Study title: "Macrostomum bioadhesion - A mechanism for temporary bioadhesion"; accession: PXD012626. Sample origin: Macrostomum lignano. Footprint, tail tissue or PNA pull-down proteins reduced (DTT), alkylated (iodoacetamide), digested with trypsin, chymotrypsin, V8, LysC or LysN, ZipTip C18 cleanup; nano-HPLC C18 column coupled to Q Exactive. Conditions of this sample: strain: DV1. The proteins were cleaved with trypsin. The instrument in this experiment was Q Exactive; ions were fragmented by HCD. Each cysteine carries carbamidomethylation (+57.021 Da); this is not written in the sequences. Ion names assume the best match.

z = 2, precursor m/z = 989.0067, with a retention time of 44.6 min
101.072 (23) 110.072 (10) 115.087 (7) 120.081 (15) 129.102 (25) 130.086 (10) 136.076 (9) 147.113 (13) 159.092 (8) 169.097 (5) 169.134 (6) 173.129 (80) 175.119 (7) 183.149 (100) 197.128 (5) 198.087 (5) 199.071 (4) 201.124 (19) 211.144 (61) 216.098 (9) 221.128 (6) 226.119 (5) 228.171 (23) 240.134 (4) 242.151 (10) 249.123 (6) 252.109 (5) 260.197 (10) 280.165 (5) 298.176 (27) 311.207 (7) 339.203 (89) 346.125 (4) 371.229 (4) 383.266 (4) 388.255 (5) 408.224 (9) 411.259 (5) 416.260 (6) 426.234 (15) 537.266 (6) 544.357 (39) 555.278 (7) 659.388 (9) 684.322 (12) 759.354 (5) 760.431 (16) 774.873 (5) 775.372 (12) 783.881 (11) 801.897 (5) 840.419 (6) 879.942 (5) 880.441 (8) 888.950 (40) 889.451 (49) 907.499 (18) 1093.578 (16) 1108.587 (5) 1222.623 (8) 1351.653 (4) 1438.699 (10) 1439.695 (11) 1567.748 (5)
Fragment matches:
ion	m/z
internal-LP-CO	183.149
internal-PLQ	339.203
a2	173.129
internal-LP	211.144
y14 2+ iso1	889.451
y14 2+	888.950
y4	544.357
b3	298.176
y1-H2O	129.102
Imm-Q	101.072
b2	201.124
y7	907.499
y6	760.431
y8	1093.578
Imm-F	120.081
internal-PLQS	426.234
y1	147.113
y12-NH3 2+	775.372
internal-PLQSEE	684.322
y11 iso1	1439.695
y12 2+	783.881
y2	260.197
y1-NH3	130.086
internal-LQ	242.151
y11	1438.699
internal-QS	216.098
y5	659.388
y14-NH3 2+	880.441
y9	1222.623
Imm-W	159.092
internal-PLQSE	555.278
y13 2+	840.419
internal-FT	249.123
internal-FT-CO	221.128
y14-H2O 2+	879.942
internal-QS-H2O	198.087
b3-H2O	280.165
y12-H2O 2+	774.873
b4	411.259
y3	388.255
y10	1351.653
a4	383.266
internal-SEE	346.125
y3-NH3	371.229
Rank 1: SLPLQSEEWFTDRQLK
Estimated confidence: 0.99
Elemental formula: C89H137N23O28 | Calculated monoisotopic mass: 1976.0003 Da | Explained intensity: 86% | Cleavages seen: 14 of 15 | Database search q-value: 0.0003 | Order not fixed by the main ion series: S1-L2